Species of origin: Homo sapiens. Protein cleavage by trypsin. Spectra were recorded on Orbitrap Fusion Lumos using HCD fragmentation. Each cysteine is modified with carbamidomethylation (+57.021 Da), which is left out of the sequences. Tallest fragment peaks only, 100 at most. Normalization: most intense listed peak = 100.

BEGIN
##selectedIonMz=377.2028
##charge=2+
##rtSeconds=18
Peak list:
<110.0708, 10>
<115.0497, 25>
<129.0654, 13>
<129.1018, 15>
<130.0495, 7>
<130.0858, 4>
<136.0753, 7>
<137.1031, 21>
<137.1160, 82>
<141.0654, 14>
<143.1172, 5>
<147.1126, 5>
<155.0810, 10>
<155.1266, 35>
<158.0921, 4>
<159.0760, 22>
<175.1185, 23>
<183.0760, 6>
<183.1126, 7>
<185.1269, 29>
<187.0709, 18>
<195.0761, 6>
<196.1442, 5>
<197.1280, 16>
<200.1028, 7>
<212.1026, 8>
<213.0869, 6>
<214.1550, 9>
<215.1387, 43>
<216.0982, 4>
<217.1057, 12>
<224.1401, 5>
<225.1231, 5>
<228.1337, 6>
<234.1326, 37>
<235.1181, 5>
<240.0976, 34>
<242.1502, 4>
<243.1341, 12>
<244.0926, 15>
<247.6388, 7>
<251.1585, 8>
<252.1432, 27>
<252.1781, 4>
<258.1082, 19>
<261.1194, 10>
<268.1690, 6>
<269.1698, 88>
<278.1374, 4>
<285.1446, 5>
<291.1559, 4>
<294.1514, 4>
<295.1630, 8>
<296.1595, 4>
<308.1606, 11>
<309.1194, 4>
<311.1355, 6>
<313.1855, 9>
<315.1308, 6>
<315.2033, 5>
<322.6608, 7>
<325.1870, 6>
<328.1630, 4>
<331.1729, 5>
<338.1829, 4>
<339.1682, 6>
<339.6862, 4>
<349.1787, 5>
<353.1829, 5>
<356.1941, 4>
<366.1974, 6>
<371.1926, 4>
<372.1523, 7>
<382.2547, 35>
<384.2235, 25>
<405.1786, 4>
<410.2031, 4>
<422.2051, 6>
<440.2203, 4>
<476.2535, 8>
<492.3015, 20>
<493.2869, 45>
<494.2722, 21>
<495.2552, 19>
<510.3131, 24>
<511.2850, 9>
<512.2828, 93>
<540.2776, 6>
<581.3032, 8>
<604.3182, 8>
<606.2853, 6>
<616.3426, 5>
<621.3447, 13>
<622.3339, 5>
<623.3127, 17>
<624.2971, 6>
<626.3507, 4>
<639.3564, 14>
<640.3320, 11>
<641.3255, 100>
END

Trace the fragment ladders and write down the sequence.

The precursor m/z of 377.2028 at charge 2+ translates to a neutral mass of 752.391 Da.

y series (read from the C-terminus; start 19.018, water plus a proton):
y1 155.1266: +136.1088 = K(+8.01)
y2 269.1698: +114.0432 = N
y3 382.2547: +113.0849 = L/I
y4 510.3131: +128.0584 = Q
y5 639.3564: +129.0433 = E
The last y ion falls 114.04 short of MH+, which corresponds to perhaps N, or G + G

Here is the b series, read from the N-terminus and starting from a proton (1.007):
b? 115.0497: +114.0424 = perhaps N, or G + G
b? 244.0926: +129.0429 = E
b? 372.1523: +128.0597 = Q
What remains between the final b ion and the whole peptide (MH+, less water)? 363.24 = a stretch of undetermined residues

Together the steps give [gap 114.0424]EQLNK(+8.01), with each open stretch written as its mass. I and L are not distinguished.

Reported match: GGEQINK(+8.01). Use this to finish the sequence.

114.0424: GG, 114.043 by calculation
Whole peptide: calculated 752.391 Da, measured 752.391.

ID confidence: firm
Fragment annotation: y2 = 269.1698; y1-H2O = 137.1160; y4-NH3 = 493.2869; y3 = 382.2547; y1 = 155.1266; y2-NH3 = 252.1432; b2 = 115.0497; y4 = 510.3131; y4-H2O = 492.3015; b3 = 244.0926; y5 = 639.3564; y5-H2O = 621.3447; y2-H2O = 251.1585; b4 = 372.1523; int(GEQ) = 315.1308; int(EQI-H2O) = 353.1829; y5-NH3 = 622.3339; a3 = 216.0982; int(QIN) = 356.1941; int(EQI) = 371.1926; y6-H2O++ = 339.6862